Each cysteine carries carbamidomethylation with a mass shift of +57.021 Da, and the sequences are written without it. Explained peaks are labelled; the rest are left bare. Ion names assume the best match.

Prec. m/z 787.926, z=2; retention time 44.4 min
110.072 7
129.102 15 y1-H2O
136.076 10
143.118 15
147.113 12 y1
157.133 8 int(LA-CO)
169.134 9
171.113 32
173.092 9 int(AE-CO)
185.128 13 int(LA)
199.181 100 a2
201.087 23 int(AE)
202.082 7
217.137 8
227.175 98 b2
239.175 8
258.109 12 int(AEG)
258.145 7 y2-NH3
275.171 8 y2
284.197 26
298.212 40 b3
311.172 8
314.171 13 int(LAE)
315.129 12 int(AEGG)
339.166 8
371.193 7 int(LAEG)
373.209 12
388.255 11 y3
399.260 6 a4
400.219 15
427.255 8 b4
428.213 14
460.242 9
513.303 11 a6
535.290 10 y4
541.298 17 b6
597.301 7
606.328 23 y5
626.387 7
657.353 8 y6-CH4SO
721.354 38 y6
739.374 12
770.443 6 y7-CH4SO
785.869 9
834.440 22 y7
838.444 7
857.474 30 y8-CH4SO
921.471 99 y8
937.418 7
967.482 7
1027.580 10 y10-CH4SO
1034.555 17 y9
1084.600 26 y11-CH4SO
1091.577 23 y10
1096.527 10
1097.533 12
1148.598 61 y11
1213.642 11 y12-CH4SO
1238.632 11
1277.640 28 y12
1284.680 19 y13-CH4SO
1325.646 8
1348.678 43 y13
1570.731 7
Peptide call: ILAEGGISIDAM(+15.99)LQK, confident
Modifications: oxidation on M12
Molecular formula: C68H119N17O23S
Matched intensity: 76%
Backbone bonds with an ion: 13 of 14
Protein match: Homoserine dehydrogenase (thrA, Q0K9F8)
Likely co-fragmented peptide: VALMASSEGGMDIEEVAAHSPEK/3 at m/z 786.70, with 171.113 [b2]; 284.197 [b3]; 373.209 [y3]; 460.242 [y4]; 597.301 [y5]; 739.374 [y7]; 838.444 [y8]; 967.482 [y9]; 1096.527 [y10]

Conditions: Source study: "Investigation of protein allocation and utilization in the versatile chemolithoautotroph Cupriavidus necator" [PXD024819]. Organism(s): Cupriavidus necator H16. Recorded for this sample: strain: H16 (DSM 428); genome: GCA_000009285.2; material: whole cells; setting: chemostat steady state; medium: minimal medium, ammonium limitation (fructose carbon source); dilution rate: 0.20 per hour. Digestion enzyme: trypsin. Which instrument and fragmentation? Q Exactive HF and HCD.